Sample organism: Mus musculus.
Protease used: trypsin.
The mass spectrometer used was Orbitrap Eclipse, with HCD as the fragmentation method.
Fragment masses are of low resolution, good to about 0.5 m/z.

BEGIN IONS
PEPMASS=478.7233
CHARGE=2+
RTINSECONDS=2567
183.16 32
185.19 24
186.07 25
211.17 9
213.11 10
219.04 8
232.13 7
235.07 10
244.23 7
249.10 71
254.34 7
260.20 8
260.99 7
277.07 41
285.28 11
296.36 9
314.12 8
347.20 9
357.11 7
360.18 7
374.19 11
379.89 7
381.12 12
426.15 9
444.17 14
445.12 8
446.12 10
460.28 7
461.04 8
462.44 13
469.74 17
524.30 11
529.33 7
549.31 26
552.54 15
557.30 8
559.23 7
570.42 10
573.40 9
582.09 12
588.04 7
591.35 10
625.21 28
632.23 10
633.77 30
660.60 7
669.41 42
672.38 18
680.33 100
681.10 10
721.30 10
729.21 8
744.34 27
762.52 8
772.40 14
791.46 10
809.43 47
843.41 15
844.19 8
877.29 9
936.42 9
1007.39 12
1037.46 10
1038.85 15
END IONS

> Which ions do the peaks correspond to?
ion	m/z
y4++	232.13
a2+	249.10
y2+	260.20
b2+	277.07
y3+	347.20
precursor-H2O++	469.74
y5+	549.31
y6+	680.33
y7+	809.43

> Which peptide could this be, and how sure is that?
FEMSDSLK
Match confidence: 99%
Close rivals: -

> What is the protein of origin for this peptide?
Bromodomain-containing protein 8 (Brd8, Q8R3B7), residues 678 to 685.

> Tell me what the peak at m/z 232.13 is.
The peak at m/z 232.13 belongs to y4++, i.e. the last 4 residues (DSLK), charge 2+.